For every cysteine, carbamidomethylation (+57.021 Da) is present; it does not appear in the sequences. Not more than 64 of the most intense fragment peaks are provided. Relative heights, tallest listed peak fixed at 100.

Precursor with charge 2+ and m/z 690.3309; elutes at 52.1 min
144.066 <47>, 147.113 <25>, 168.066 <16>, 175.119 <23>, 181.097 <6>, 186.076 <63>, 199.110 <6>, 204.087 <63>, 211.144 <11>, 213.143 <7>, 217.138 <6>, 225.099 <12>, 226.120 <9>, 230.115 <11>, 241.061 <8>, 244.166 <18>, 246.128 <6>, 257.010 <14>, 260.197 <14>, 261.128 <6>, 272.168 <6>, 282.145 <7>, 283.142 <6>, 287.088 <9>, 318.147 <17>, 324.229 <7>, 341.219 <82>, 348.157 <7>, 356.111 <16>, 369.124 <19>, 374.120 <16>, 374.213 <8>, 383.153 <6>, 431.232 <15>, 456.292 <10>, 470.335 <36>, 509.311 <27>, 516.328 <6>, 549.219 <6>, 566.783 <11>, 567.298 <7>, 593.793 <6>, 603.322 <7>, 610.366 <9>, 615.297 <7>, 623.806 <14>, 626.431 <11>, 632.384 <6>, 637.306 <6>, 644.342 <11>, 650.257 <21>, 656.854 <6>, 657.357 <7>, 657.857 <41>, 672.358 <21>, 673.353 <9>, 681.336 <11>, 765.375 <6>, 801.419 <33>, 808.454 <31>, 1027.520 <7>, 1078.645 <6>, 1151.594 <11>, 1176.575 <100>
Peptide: HSQYVTAMDSLK, 90%
Molecular formula: C59H94N16O20S; Calculated mass: 1378.6551 Da; Share of listed intensity explained: 8%; Backbone bonds with an ion: 5 of 11; Measured neutral mass: 1378.647 Da
Ion assignments: 147.11: y1+ | 260.20: y2+ | 765.38: y7+ | 1027.52: y9+ | 225.10: b2+ | 615.30: b5+ | 681.34: precursor-H2O++

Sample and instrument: This sample is of Bombyx mori origin. Sample details: material: whole animal; time: pupa, day 3 post-pupation; stage: pupa. Digestion of the proteins employed trypsin. Fragment spectra were generated by HCD and measured on Orbitrap Exploris 480.